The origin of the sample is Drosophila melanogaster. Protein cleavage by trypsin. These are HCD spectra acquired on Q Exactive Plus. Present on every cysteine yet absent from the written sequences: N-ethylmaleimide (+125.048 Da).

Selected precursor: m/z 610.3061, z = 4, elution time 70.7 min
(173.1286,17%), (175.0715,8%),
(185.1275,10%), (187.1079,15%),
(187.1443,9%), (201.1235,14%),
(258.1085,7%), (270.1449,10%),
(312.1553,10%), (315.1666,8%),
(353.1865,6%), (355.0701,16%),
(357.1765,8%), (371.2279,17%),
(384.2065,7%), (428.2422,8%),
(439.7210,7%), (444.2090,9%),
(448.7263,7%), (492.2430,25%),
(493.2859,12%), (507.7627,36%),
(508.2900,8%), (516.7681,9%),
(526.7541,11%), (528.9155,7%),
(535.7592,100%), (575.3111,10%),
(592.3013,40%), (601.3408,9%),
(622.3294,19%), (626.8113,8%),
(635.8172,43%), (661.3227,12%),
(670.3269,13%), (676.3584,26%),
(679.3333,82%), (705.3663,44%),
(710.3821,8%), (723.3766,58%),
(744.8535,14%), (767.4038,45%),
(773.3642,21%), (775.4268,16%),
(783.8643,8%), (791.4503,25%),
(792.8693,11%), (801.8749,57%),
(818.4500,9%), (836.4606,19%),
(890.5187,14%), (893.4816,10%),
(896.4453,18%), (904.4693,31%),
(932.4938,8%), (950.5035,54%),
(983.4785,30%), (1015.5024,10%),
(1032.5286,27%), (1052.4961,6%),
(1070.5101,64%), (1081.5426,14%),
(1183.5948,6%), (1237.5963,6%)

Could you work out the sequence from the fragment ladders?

Precursor: m/z 610.3061; charge: 4+; neutral mass: 2437.195 Da.

From the C-terminus, the y series, with water plus one proton (19.018) as its origin:
y1 185.1275: +166.1097 = R(+10.01)
y3 371.2279: +186.1004 = a gap that could be S + V
y4 508.2900: +137.0621 = H
y6 710.3821: +202.0921 = a gap that could be A + M, or T + T
y7 767.4038: +57.0217 = G
y8 896.4453: +129.0415 = E
y9 983.4785: +87.0332 = S
y10 1070.5101: +87.0316 = S
y11 1183.5948: +113.0847 = L/I
Interval from the last y ion to the full peptide (MH+): 1254.61 = a stretch of undetermined residues

Beginning at a proton (1.007), read the b ions from the N-terminus:
b ion 493.2859: +492.2786 = a stretch of undetermined residues
b ion 622.3294: +129.0435 = E
b ion 723.3766: +101.0472 = T
b ion 836.4606: +113.0840 = L/I
b ion 893.4816: +57.0210 = G
b ion 950.5035: +57.0219 = G
b ion 1081.5426: +131.0391 = M

Joining the ladders at b 1081.5426 and y 1183.5948: 174.07 = perhaps S + S

That gives {492.2786}ETLGGM{174.07}LSSEG{202.0921}H{186.1004}R[+10.0083]; these steps do not settle the rest. L stands for leucine or isoleucine, which have the same mass.

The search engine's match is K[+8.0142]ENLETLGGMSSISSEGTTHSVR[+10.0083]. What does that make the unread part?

K[+8.0142]ENL accounts for the 492.2786 gap (calc. 492.279).
SS accounts for the 174.07 gap (calc. 174.064).
TT accounts for the 202.0921 gap (calc. 202.095).
SV accounts for the 186.1004 gap (calc. 186.100).
Whole peptide: calculated 2437.187 Da, measured 2437.195.

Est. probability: 0.99
Peak labels: 185.13 y1; 371.23 y3; 508.29 y4; 710.38 y6; 767.40 y7; 384.21 y7²⁺; 896.45 y8; 448.73 y8²⁺; 983.48 y9; 492.24 y9²⁺; 1070.51 y10; 535.76 y10²⁺; 1183.59 y11; 592.30 y11²⁺; 635.82 y12²⁺; 679.33 y13²⁺; 744.85 y14²⁺; 773.36 y15²⁺; 801.87 y16²⁺; 493.29 b4; 622.33 b5; 723.38 b6; 836.46 b7; 893.48 b8; 950.50 b9; 1081.54 b10; 439.72 y8-H2O²⁺; 1052.50 y10-H2O; 526.75 y10-H2O²⁺; 626.81 y12-H2O²⁺; 670.33 y13-H2O²⁺; 792.87 y16-H2O²⁺; 705.37 b6-H2O; 353.19 b6-H2O²⁺; 818.45 b7-H2O; 932.49 b9-H2O; 1237.60 b12-H2O; 173.13 internal SI-CO; 175.07 internal SS; 187.11 internal SV; 201.12 internal SI; 357.18 internal ENL